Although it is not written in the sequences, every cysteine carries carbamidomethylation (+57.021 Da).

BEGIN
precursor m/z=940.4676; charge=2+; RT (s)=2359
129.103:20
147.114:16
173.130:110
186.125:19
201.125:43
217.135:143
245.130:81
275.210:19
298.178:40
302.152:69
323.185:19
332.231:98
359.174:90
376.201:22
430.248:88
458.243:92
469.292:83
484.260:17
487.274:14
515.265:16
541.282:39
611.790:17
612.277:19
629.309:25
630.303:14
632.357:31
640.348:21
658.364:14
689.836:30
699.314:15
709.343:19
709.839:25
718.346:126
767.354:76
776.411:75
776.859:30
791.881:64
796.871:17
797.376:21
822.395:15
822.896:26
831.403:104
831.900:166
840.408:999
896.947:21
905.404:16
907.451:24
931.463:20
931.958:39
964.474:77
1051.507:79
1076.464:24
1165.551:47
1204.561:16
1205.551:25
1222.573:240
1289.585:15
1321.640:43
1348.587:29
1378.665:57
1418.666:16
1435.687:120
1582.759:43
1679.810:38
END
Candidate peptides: {"SLPFGGVGNSGMGSYHGKK": 0.99}
Molecular formula: C82H126N24O25S
Precursor error: +8.5 ppm
Bond coverage: 17 of 18
Organism: Homo sapiens
Precursor neutral mass: 1878.921 Da
Annotated peaks: 147.11 = y1, 275.21 = y2, 332.23 = y3, 469.29 = y4, 632.36 = y5, 776.41 = y7, 907.45 = y8, 964.47 = y9, 1051.51 = y10, 1165.55 = y11, 1222.57 = y12, 611.79 = y12(2+), 1321.64 = y13, 1378.67 = y14, 689.84 = y14(2+), 1435.69 = y15, 718.35 = y15(2+), 1582.76 = y16, 791.88 = y16(2+), 1679.81 = y17, 840.41 = y17(2+), 896.95 = y18(2+), 201.13 = b2, 298.18 = b3, 658.36 = b7, 129.10 = y1-H2O, 1204.56 = y12-H2O, 1205.55 = y12-NH3, 1418.67 = y15-NH3, 709.34 = y15-H2O(2+), 709.84 = y15-NH3(2+), 831.40 = y17-H2O(2+), 831.90 = y17-NH3(2+), 484.26 = b5-H2O, 541.28 = b6-H2O, 640.35 = b7-H2O, 173.13 = a2, 931.46 = precursor-H2O(2+), 931.96 = precursor-NH3(2+), 186.13 = internal-GK, 217.14 = internal-PF-CO, 245.13 = internal-PF, 302.15 = internal-PFG, 323.19 = internal-HGK, 359.17 = internal-PFGG, 458.24 = internal-PFGGV, 515.27 = internal-PFGGVG

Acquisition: Sample source (organism): Homo sapiens. How were the ions fragmented? By HCD.